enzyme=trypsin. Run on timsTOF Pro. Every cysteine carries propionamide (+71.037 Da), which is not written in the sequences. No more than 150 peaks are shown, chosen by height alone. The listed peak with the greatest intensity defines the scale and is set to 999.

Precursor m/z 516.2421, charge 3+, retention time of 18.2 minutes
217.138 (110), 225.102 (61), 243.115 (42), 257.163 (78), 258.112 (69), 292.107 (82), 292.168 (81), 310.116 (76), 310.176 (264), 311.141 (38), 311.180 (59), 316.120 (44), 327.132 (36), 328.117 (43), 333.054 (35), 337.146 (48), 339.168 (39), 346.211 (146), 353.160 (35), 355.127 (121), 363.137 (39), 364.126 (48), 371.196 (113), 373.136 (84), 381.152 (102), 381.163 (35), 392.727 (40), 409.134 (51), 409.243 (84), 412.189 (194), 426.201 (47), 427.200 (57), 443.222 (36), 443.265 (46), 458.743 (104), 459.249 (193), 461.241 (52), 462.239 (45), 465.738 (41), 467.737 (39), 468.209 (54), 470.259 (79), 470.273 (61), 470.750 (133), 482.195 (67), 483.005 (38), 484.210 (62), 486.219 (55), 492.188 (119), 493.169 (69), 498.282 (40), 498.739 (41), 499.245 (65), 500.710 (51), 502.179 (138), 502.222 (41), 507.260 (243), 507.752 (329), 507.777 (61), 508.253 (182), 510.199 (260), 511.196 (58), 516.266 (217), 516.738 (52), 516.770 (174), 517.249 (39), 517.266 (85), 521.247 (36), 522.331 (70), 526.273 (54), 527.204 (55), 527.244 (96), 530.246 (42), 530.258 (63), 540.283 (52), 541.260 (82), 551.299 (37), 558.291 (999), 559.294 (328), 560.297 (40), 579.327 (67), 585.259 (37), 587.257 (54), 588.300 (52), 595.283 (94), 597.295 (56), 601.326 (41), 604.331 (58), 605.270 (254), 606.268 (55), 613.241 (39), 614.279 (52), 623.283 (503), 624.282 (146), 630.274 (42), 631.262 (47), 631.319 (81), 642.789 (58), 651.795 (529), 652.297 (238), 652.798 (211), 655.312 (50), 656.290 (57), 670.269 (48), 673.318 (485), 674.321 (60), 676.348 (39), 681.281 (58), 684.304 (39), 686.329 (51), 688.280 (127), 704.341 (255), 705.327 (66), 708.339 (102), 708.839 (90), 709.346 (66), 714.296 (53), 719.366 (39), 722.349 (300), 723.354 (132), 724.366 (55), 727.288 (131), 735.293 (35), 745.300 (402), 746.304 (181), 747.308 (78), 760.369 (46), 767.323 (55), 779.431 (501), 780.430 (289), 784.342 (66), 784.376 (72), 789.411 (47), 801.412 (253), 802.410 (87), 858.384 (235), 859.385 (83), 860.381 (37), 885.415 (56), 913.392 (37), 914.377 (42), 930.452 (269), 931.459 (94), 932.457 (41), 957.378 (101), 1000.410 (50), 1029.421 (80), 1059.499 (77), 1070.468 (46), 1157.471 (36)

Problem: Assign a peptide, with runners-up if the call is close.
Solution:
1) MLGGEEEKDPDAQK 0.99

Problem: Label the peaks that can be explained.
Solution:
a2	217.138
y2-H2O	257.163
internal DPD	328.117
y3	346.211
internal GGEE	373.136
y4-H2O	443.222
y4	461.241
y8++	465.738
b9-H2O++	486.219
y9-H2O++	521.247
y9++	530.246
y5-H2O	540.283
y5-NH3	541.260
y5	558.291
y5 iso1	559.294
y5 iso2	560.297
y11-H2O++	614.279
y11++	623.283
y12-H2O++	642.789
y12++	651.795
y12++ iso1	652.297
y12++ iso2	652.798
y6-H2O	655.312
y6-NH3	656.290
y6	673.318
y6 iso1	674.321
y13++	708.339
y13++ iso1	708.839
y13++ iso2	709.346
y7-NH3	784.376
y7	801.412
y7 iso1	802.410
y8	930.452
y8 iso1	931.459
y8 iso2	932.457
y9	1059.499

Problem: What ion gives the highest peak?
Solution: m/z 558.291 = y5; the last 5 residues (PDAQK), charge 1+.